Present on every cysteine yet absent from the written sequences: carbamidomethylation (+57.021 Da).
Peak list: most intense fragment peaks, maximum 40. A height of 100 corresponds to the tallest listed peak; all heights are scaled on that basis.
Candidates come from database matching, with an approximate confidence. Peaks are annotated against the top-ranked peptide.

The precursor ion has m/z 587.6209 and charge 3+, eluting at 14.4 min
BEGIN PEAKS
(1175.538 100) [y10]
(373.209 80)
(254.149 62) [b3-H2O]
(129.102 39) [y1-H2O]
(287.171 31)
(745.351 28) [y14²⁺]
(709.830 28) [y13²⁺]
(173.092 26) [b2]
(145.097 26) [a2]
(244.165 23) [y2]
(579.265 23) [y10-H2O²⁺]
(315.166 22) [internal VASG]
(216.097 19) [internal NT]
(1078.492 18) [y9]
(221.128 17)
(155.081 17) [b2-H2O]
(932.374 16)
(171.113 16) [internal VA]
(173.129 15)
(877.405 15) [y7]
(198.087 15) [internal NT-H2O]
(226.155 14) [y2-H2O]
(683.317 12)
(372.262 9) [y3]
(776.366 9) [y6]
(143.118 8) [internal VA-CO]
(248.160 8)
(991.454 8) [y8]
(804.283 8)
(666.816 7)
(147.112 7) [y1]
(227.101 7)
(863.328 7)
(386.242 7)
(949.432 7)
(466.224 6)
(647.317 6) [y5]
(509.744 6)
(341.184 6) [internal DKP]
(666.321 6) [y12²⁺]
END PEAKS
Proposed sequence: ATVASGVPSNTECDKPK
Assignment confidence: high, 99%
Lower-ranked matches: -
PTMs: only the fixed ones; Elemental formula: C72H121N21O28S; Calculated monoisotopic mass: 1759.8411 Da; Error: -0.1 ppm; Share of listed intensity explained: 70%; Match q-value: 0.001; Organism: Nezara viridula; Neutral mass: 1759.841 Da; Specificity: one end was not made by the enzyme; Residues the ladder does not order: A1-T2, G6-V7, C13-D14

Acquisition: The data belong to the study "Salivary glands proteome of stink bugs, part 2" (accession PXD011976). Sample origin: Nezara viridula. The digesting enzyme was trypsin. What were the spectra measured on? Q Exactive Plus.